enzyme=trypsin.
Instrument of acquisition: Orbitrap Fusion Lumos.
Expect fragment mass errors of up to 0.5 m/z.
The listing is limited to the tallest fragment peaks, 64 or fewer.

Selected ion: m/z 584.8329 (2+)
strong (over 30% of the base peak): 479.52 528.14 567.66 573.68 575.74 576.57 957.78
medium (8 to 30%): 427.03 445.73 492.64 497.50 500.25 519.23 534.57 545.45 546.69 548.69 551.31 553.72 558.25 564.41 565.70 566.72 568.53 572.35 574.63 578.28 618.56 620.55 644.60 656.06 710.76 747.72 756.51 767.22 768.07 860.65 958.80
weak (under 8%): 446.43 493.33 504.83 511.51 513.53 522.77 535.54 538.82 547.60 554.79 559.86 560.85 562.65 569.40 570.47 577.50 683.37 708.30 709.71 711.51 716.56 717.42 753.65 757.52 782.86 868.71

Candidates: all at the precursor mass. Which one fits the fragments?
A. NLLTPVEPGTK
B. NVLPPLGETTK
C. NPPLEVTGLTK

Option C.

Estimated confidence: very high
Matched peaks:
y9++: 479.52
y10++: 528.14
b5: 551.31
prec-H2O++: 575.74
y6: 618.56
y7: 747.72
y8: 860.65
y9: 957.78
y9 isotope: 958.80